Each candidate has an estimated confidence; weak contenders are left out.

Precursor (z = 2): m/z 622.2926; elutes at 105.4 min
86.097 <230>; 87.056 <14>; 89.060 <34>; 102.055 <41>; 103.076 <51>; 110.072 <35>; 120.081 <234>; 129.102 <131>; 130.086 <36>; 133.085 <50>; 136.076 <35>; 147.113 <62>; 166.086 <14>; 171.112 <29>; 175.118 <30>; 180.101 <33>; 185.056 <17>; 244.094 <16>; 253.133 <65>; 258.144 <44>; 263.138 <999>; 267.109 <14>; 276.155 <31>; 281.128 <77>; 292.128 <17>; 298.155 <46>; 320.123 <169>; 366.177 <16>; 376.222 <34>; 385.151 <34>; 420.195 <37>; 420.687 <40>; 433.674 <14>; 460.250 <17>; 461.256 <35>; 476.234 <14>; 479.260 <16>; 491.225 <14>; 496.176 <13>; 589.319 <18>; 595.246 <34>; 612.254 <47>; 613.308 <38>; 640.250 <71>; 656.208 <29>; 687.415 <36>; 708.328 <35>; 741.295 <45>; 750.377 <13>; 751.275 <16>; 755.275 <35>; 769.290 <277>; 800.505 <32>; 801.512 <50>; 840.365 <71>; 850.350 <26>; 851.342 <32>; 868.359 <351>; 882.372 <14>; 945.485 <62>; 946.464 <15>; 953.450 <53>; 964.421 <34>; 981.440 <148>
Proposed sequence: LC[+57.0215]NDHEVLPF
Certainty: probable, 95%
Modified residues: carbamidomethylation on C2 | Molecular formula: C55H82N14O17S | Precursor mass error: +0.3 ppm | Intensity explained: 64% | Bonds covered: 5 of 9 | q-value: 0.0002 | From protein: Heterogeneous nuclear ribonucleoprotein L-like (Hnrnpll, Q921F4) | Position in protein: 522-531 | Species: Mus musculus
Peaks accounted for: 86.097 = Imm-L/I, 87.056 = Imm-N, 102.055 = Imm-E, 110.072 = Imm-H, 120.081 = Imm-F, 166.086 = y1, 263.138 = y2, 267.109 = int. HE, 366.177 = int. HEV, 376.222 = y3, 385.151 = b6^2, 479.260 = int. HEVL, 491.225 = b8^2, 496.176 = int. NDHE, 612.254 = a5, 640.250 = b5, 741.295 = a6, 751.275 = b6-H2O, 769.290 = b6, 840.365 = a7, 850.350 = b7-H2O, 868.359 = b7, 953.450 = a8, 964.421 = b8-NH3, 981.440 = b8

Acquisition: Organism of origin: Mus musculus. Experimental condition: strain: Pkd1 flox/flox; Pax8rtTA; TetOCre; material: primary kidney cell culture; extract: anti-Anks3 immunoprecipitate, 75 kDa gel band. enzyme=trypsin. These spectra were measured on Q Exactive Plus.